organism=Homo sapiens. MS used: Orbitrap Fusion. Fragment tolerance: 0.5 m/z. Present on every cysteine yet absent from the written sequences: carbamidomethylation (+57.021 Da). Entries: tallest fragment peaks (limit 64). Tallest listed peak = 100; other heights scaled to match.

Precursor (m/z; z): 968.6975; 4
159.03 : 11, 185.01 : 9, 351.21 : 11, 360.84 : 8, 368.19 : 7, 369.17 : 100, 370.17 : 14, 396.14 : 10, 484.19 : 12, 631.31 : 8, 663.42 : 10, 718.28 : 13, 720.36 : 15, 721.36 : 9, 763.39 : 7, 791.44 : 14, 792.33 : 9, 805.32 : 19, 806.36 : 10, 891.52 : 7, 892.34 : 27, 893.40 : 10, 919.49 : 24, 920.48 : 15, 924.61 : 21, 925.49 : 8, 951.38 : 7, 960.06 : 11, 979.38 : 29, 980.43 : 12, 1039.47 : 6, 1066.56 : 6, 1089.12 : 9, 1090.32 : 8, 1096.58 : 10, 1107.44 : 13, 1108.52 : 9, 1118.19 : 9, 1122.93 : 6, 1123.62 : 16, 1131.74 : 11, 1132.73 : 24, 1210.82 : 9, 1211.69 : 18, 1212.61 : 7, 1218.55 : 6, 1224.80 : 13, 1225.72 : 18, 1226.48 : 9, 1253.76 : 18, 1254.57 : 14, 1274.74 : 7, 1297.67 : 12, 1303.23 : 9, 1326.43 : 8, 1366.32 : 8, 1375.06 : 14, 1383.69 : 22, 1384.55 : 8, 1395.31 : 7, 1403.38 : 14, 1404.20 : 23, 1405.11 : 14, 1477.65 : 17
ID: GR[Label:13C(6)15N(4)]PASLAGAQFGGSGLEDR[Label:13C(6)15N(4)]PSSGSWGSGDQSSSSFDPSR[Label:13C(6)15N(4)] (confidence 0.99)
Formula: C141[13C]18H241N39[15N]12O61
Precursor mass error: +1.0 ppm
Share of listed intensity explained: 58%
Backbone bonds with an ion: 19 of 38
Source protein: Transcription factor E2-alpha (TCF3, P15923)
Location: 35-73
Ions assigned: y1 = 185.01, y3 = 369.17, y4 = 484.19, y5 = 631.31, y6 = 718.28, y7 = 805.32, y8 = 892.34, y9 = 979.38, y10 = 1107.44, y24²⁺ = 1274.74, y25²⁺ = 1303.23, y27²⁺ = 1375.06, b7 = 663.42, b8 = 720.36, b8²⁺ = 360.84, b9 = 791.44, b9²⁺ = 396.14, b10 = 919.49, b11 = 1066.56, b19²⁺ = 924.61, b26²⁺ = 1253.76, y3-H2O = 351.21, b24-H2O²⁺ = 1122.93, a10 = 891.52, imm W = 159.03, y3 M+1 = 370.17, b8 M+1 = 721.36, b9 M+1 = 792.33, y7 M+1 = 806.36, y8 M+1 = 893.40, b10 M+1 = 920.48, y9 M+1 = 980.43, y10 M+1 = 1108.52